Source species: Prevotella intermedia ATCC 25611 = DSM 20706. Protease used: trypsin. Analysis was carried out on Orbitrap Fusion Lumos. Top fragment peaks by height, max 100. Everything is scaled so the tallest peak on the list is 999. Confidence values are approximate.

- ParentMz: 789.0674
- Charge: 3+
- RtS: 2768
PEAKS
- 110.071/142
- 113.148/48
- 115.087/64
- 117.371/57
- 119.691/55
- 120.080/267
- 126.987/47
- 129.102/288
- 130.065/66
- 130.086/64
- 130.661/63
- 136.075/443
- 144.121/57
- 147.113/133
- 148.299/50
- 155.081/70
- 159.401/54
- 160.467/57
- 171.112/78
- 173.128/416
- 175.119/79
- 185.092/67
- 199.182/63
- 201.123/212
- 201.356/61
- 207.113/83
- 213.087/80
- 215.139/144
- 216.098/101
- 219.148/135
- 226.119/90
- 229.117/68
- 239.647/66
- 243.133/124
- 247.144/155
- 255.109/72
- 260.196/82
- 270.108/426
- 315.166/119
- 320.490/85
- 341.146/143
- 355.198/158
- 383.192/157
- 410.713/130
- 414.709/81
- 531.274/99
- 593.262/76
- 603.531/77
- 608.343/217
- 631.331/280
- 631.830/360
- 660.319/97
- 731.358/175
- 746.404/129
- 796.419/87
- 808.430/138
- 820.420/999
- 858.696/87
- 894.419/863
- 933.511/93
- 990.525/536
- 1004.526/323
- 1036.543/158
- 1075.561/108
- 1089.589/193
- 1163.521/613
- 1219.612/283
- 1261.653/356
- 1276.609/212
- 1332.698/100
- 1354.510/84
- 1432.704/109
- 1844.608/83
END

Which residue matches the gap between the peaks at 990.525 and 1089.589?
The separation is 99.064, consistent with valine (V) at residue mass 99.068.

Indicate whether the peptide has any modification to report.
No reportable modification.

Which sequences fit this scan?
KSTVDEAYPGDIVGLPDTGGVFK
Est. probability: 0.99

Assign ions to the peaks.
120.080: F immonium | 129.102: y_1-H2O | 130.086: y_1-NH3 | 136.075: Y immonium | 147.113: y_1 | 155.081: int(PG) | 171.112: int(GL) | 173.128: int(TV-CO) | 185.092: int(PD-CO) | 201.123: int(TV) | 213.087: int(PD) | 216.098: int(TGG) | 219.148: int(VF-CO) | 229.117: int(DI) | 247.144: int(VF) | 270.108: int(PGD) | 315.166: int(TGGV) | 383.192: int(PGDI) | 410.713: y_8^2 | 531.274: b_5 | 608.343: y_6 | 660.319: b_6 | 731.358: b_7 | 820.420: y_8 | 894.419: b_8 | 933.511: y_9 | 990.525: y_10 | 1089.589: y_11 | 1163.521: b_11 | 1276.609: b_12 | 1432.704: b_14

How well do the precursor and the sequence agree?
Calculated m/z: 789.0689; error: -1.9 ppm.

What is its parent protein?
Peptide chain release factor 3 (prfC, A0A2M8TSS5), residues 345 to 367.